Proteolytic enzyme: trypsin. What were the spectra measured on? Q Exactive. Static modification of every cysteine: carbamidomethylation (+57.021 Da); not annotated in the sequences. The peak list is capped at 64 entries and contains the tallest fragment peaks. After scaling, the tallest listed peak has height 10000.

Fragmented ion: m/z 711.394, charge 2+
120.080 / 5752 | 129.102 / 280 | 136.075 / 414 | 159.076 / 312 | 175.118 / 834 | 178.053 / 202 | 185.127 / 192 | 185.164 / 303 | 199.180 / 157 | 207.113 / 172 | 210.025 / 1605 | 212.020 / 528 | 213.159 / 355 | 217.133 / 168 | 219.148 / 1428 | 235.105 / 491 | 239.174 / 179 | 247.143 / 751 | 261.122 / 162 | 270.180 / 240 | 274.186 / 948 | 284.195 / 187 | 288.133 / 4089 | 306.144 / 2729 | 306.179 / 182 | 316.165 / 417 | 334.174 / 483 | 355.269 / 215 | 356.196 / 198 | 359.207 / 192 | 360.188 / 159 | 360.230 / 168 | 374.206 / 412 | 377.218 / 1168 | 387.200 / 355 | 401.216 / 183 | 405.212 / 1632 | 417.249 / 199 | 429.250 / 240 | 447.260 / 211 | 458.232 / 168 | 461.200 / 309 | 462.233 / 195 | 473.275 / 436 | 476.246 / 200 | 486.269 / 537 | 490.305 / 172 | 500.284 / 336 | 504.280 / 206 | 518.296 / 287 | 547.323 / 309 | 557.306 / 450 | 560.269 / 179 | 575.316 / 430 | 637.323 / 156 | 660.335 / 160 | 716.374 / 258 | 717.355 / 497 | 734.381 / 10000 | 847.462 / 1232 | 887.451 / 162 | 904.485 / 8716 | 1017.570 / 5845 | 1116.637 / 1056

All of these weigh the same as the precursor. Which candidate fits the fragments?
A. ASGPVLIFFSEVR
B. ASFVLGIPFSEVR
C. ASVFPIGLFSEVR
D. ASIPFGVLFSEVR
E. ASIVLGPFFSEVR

B

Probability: 0.99
Annotated peaks:
F immonium 120.080
b2 159.076
y1 175.118
int(VL-28) 185.164
int(SF-28) 207.113
int(VL) 213.159
int(FV-28) 219.148
int(SF) 235.105
int(FV) 247.143
int(VLG) 270.180
y2 274.186
int(LGI) 284.195
b3-18 288.133
b3 306.144
int(SFV-18) 316.165
int(SFV) 334.174
int(FVL) 360.230
a4 377.218
b4-18 387.200
b4 405.212
int(FVLG) 417.249
int(SFVL) 447.260
int(PFSE) 461.200
a5 490.305
b5-18 500.284
b5 518.296
a6 547.323
b6-18 557.306
int(PFSEV) 560.269
b6 575.316
y5 637.323
y6-18 716.374
y6-17 717.355
y6 734.381
y7 847.462
y8-17 887.451
y8 904.485
y9 1017.570
y10 1116.637